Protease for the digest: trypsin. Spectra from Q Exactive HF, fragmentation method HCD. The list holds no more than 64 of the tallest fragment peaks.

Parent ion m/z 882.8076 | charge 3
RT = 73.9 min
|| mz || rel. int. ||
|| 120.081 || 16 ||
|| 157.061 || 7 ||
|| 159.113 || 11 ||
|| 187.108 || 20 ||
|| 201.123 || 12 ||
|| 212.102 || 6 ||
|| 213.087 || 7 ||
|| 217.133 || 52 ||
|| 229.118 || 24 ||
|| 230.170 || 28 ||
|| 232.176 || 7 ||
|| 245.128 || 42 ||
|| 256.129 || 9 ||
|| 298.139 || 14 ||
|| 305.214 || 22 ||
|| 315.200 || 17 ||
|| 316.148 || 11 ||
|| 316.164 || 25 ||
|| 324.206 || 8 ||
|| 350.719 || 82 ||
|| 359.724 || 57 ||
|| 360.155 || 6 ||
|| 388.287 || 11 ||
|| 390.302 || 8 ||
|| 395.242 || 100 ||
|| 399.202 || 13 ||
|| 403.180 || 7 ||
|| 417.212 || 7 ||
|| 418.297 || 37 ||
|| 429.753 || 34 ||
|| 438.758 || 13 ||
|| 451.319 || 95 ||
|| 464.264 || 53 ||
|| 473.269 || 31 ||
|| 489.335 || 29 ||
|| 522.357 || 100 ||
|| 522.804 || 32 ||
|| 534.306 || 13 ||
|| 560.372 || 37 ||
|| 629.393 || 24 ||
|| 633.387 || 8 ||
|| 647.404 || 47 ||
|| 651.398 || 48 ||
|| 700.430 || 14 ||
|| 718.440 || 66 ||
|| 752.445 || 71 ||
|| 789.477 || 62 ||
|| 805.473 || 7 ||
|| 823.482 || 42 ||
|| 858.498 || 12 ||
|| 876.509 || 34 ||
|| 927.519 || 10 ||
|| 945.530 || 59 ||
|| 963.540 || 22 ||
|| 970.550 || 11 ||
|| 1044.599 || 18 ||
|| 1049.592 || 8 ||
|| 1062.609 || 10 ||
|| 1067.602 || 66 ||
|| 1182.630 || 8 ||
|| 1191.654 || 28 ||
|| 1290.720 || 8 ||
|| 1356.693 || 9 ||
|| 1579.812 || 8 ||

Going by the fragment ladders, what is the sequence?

The precursor at m/z 882.8076 with charge 3+ has a neutral mass of 2645.401 Da.

y series read C-terminus first; origin at water plus a proton (19.018):
y1 451.319: +432.301 = K(+304.21)
y2 522.357: +71.038 = A
y3 651.398: +129.041 = E
y4 752.445: +101.047 = T
y5 823.482: +71.037 = A
y6 970.550: +147.068 = F
y7 1067.602: +97.052 = P
y8 1182.630: +115.028 = D
y10 1356.693: +174.063 = a mass that would fit S + S
From the last y ion to the whole peptide (MH+): 1289.72 = an open gap

b series from the N-terminal end, starting value H+ (1.007):
b1 418.297: +417.290 = L/I with the terminal +304.21
b2 489.335: +71.038 = A
b3 560.372: +71.037 = A
b4 647.404: +87.032 = S
b5 718.440: +71.036 = A
b6 789.477: +71.037 = A
b7 876.509: +87.032 = S
b8 963.540: +87.031 = S
b9 1062.609: +99.069 = V
b10 1191.654: +129.045 = E
b11 1290.720: +99.066 = V
b? 1579.812: +289.092 = tentatively C(+57.02) + E, order unknown

From these steps alone: [TMTpro]-LAASAASSVEV{174.063}DPFATEAK[TMTpro]. L is written for L/I.

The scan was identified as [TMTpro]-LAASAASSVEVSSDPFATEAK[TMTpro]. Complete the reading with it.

SS weighs 174.064, for the gap of 174.063.
Whole peptide: calculated 2645.405 Da, measured 2645.401.

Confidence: high, 99%
Fragment annotation: 451.32 = y1, 522.36 = y2, 651.40 = y3, 752.45 = y4, 823.48 = y5, 970.55 = y6, 1067.60 = y7, 534.31 = y7^2, 1182.63 = y8, 1356.69 = y10, 418.30 = b1, 489.34 = b2, 560.37 = b3, 647.40 = b4, 718.44 = b5, 789.48 = b6, 876.51 = b7, 963.54 = b8, 1062.61 = b9, 1191.65 = b10, 1290.72 = b11, 1579.81 = b14, 633.39 = y3-H2O, 805.47 = y5-H2O, 1049.59 = y7-H2O, 629.39 = b4-H2O, 700.43 = b5-H2O, 858.50 = b7-H2O, 945.53 = b8-H2O, 1044.60 = b9-H2O, 390.30 = a1, 159.11 = internal SV-CO, 187.11 = internal SV, 201.12 = internal VE-CO, 213.09 = internal DP, 217.13 = internal PF-CO, 229.12 = internal VE, 245.13 = internal PF, 298.14 = internal SVE-H2O, 316.15 = internal SVE, 316.16 = internal PFA, 360.16 = internal DPF, 403.18 = internal SSVE, 417.21 = internal PFAT, 120.08 = immonium F, 305.21 = tag ion